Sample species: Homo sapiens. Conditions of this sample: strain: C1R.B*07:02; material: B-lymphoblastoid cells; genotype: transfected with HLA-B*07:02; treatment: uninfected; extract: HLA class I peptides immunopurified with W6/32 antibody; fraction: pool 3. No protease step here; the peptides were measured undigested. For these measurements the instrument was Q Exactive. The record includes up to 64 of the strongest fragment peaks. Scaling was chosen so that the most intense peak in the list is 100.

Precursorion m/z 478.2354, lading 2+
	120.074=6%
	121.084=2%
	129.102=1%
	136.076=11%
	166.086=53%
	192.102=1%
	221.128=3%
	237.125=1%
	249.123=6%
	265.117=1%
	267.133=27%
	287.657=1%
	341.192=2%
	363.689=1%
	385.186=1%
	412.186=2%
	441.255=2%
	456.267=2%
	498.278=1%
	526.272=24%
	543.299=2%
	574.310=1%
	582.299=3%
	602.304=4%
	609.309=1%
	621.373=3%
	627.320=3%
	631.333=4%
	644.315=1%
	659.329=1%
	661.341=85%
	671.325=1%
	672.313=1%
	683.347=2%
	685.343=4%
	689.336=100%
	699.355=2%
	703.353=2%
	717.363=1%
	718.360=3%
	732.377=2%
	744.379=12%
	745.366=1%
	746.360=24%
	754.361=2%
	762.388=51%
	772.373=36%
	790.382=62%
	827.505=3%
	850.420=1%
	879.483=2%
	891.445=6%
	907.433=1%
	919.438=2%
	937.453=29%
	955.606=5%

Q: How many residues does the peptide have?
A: The peptide has 9 residues.

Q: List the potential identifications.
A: SPRGAGYTF
Assignment confidence: 99%

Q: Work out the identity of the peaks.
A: 166.086: y1, 267.133: y2, 341.192: b3, 526.272: b6, 689.336: b7, 790.382: b8, 249.123: y2-H2O, 412.186: y3-H2O, 850.420: y8-H2O, 671.325: b7-H2O, 672.313: b7-NH3, 772.373: b8-H2O, 498.278: a6, 661.341: a7, 762.388: a8, 237.125: internal-YT-CO, 265.117: internal-YT, 602.304: internal-PRGAGY, 136.076: Y immonium